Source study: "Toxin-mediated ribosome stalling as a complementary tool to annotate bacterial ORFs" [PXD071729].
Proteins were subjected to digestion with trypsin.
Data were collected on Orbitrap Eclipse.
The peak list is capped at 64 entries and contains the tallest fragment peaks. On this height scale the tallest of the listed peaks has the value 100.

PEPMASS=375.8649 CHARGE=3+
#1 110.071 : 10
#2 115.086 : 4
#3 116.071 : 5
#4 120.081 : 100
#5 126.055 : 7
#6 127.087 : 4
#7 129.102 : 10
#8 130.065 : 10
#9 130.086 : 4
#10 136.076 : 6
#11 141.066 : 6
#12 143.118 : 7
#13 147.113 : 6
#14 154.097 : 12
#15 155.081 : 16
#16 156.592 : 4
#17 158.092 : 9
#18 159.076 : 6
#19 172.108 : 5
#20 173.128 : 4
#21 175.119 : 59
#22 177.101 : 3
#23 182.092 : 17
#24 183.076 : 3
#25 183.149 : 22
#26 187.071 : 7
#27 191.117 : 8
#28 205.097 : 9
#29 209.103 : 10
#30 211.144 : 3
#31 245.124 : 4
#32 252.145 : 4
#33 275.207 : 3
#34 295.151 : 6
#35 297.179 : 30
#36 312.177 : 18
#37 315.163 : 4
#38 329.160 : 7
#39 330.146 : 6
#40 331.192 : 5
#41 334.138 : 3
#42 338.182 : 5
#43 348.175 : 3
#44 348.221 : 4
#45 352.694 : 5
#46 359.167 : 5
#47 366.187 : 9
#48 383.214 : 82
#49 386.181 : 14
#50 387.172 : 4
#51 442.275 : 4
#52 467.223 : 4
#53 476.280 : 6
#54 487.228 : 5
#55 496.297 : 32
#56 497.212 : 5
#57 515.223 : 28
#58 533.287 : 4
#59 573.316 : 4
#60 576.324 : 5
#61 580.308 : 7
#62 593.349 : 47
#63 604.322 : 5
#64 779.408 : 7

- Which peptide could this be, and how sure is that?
  QAFGEPIAHR
Est. probability: 99%
Next best: none close

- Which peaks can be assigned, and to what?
  y1 175.119
y2 312.177
y2^2+ 156.592
y3 383.214
y4 496.297
y5 593.349
y5^2+ 297.179
y7 779.408
y1-NH3 158.092
y2-NH3 295.151
y3-NH3 366.187
y5-NH3 576.324
y6-H2O^2+ 352.694
b2-H2O 182.092
b2-NH3 183.076
b3-H2O 329.160
b3-NH3 330.146
b4-H2O 386.181
b5-H2O 515.223
a2 172.108
internal GE-CO 159.076
internal FG-CO 177.101
internal PI-CO 183.149
internal GE 187.071
internal FG 205.097
internal AH 209.103
internal PI 211.144
internal FGE 334.138
imm(H) 110.071
imm(F) 120.081